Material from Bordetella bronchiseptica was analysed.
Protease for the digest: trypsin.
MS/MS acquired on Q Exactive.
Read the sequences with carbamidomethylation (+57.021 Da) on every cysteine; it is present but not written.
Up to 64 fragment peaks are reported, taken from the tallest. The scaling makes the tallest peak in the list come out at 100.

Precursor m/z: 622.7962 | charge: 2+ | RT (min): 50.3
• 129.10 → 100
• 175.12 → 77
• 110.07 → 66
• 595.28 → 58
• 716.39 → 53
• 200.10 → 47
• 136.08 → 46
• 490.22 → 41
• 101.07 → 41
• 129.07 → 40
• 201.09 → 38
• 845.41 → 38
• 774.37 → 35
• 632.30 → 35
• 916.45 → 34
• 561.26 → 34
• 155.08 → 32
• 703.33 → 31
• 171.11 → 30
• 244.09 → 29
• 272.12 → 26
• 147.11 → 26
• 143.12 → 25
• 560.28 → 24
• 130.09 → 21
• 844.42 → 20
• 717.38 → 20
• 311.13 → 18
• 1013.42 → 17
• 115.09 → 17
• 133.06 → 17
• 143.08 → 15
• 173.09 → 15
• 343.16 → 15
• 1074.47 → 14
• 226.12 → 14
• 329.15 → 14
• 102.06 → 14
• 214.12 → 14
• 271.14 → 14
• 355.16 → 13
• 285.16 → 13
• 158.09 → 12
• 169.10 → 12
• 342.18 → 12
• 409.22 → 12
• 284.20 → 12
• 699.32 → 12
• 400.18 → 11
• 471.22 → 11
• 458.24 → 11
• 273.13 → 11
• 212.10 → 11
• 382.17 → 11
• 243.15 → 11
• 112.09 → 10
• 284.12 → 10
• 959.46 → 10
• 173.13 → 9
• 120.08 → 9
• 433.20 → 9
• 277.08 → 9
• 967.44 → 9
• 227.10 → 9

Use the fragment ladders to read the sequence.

Taking the precursor at m/z 622.7962 with its charge of 2+, we get a neutral mass of 1243.578 Da.

With water plus a proton (19.018) as the starting point, the y ladder from the C-terminus reads:
y1 147.11: +128.09 = K
y? 433.20: +286.09 = a gap (residues unknown)
y? 490.22: +57.02 = G
y? 561.26: +71.04 = A
y? 632.30: +71.04 = A
y? 703.33: +71.03 = A
y? 774.37: +71.04 = A
y? 845.41: +71.04 = A
y? 916.45: +71.04 = A
Last y -> MH+ (whole peptide): 328.14 = a gap (residues unknown)

For the b series, read from the N-terminus and start from a proton (1.007):
b? 129.07: +128.06 = possibly Q, or A + G (order not shown)
b? 200.10: +71.03 = A
b? 329.15: +129.05 = E
b? 400.18: +71.03 = A
b? 471.22: +71.04 = A

Combined: (128.06 Da)AEAAAAAAG(286.09 Da)K. These steps give only the mass of each gap.

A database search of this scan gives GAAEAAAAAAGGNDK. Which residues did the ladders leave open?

128.06: GA, 128.059 by calculation
286.09: GND, 286.091 by calculation
The whole peptide comes to 1243.579 Da, against 1243.578 measured.

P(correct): 0.99
Fragment assignments:
a2+ 101.07
imm. E 102.06
b2+ 129.07
y1-H2O+ 129.10
y1-NH3+ 130.09
y1+ 147.11
b3+ 200.10
int(AAA) 214.12
int(AAAG) 271.14
int(AAE) 272.12
int(AAAA) 285.16
b4-H2O+ 311.13
b4+ 329.15
y8-H2O++ 343.16
b5-H2O+ 382.17
b5+ 400.18
y4+ 433.20
b6+ 471.22
y5+ 490.22
y6+ 561.26
b8-H2O+ 595.28
y7+ 632.30
y8+ 703.33
y9+ 774.37
y10+ 845.41
y11+ 916.45